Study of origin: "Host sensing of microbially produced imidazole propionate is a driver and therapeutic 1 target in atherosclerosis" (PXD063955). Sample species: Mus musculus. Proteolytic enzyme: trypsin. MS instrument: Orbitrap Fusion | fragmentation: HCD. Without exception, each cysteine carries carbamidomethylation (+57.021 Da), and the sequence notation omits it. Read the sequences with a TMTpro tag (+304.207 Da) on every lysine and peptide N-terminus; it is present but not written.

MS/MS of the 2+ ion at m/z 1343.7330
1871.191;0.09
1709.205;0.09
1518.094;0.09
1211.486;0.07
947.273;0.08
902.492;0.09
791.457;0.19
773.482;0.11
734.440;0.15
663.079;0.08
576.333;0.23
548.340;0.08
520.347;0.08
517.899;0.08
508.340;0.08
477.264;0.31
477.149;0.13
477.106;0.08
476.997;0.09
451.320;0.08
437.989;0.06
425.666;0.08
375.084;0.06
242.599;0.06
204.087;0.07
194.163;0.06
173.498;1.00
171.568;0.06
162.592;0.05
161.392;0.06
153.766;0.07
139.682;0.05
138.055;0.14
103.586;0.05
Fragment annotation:
451.32,y1 +K
508.34,y2 +G
734.44,y4 +PE
791.46,y5 +G
477.26,b2 +GD
576.33,b3 +V
902.49,y6-NH3
548.34,a3
Possible peptides:
1. GDVPSVGLEGPNIDLQGPEGK	0.90
Elemental formula: C105[13C]14H194N26[15N]4O39
Monoisotopic mass: 2685.4471 Da
Mass error: +1.6 ppm
Protein match: AHNAK nucleoprotein (Ahnak, E9Q616)
Location: 4990-5010
Observed mass: 2685.451 Da